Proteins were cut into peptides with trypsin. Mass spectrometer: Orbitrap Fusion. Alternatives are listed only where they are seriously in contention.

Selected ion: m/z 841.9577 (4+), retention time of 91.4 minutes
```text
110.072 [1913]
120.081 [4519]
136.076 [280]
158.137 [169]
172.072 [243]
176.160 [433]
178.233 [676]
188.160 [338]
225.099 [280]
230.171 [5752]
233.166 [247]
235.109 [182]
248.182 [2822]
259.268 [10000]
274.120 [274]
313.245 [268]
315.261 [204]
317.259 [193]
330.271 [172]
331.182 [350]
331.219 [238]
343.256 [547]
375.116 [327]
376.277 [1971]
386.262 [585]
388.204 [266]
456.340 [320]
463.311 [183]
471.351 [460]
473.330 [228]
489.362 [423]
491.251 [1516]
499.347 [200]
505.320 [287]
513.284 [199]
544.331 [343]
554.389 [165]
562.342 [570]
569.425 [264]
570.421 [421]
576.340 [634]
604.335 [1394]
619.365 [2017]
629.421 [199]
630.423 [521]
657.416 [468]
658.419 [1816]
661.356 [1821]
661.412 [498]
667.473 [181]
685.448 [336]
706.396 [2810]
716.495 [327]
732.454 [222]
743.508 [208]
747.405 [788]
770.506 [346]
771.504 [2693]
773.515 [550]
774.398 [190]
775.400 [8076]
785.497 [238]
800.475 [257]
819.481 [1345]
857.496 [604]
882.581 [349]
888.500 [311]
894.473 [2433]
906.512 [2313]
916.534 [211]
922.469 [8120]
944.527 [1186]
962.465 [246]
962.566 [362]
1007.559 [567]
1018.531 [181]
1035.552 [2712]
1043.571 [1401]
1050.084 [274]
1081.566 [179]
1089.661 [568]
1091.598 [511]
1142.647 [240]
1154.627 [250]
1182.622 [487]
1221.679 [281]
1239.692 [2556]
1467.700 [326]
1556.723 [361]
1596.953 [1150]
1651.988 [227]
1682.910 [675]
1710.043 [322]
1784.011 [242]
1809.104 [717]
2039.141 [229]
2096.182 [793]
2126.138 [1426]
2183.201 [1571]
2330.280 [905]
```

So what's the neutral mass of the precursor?
Neutral mass = 4 × (m/z − 1.00728) = 3363.802 Da.

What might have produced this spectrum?
(tmt)-TC(cam)LGNFLFSGDDVLK(tmt)PVHSLSGGEK(tmt) (almost certain, 99%)

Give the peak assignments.
* 110.072 = Imm-H
* 120.081 = Imm-F
* 172.072 = int(GN)
* 225.099 = int(HS)
* 230.171 = tag ion
* 235.109 = int(FS)
* 331.219 = b1
* 375.116 = int(SGDD)
* 376.277 = y1
* 471.351 = int(LK(tmt))
* 491.251 = b2
* 505.320 = y2
* 513.284 = y8-18(2+)
* 544.331 = y3-18
* 554.389 = int(K(tmt)PV)
* 562.342 = y3
* 570.421 = int(VLK(tmt))
* 576.340 = a3
* 604.335 = b3
* 619.365 = y4
* 661.356 = b4
* 667.473 = int(VLK(tmt)P)
* 685.448 = int(DVLK(tmt))
* 706.396 = y5
* 747.405 = a5
* 775.400 = b5
* 819.481 = y6
* 888.500 = y7-18
* 894.473 = a6
* 906.512 = y7
* 922.469 = b6
* 962.566 = y14(2+)
* 1007.559 = a7
* 1018.531 = b7-17
* 1035.552 = b7
* 1043.571 = y8
* 1142.647 = y9
* 1154.627 = a8
* 1182.622 = b8
* 1221.679 = y10-18
* 1239.692 = y10
* 1556.723 = b12
* 1596.953 = y11
* 1682.910 = precursor(2+)
* 1710.043 = y12
* 1809.104 = y13
* 2096.182 = y16
* 2126.138 = b15
* 2183.201 = y17
* 2330.280 = y18

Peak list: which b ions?
b1, b2, b3, b4, b5, b6, b7, b8, b12 and b15.

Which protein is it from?
Putative ATP-binding protein YdiF (ydiF, O05519), residues 426 to 450.

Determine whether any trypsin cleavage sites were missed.
Zero.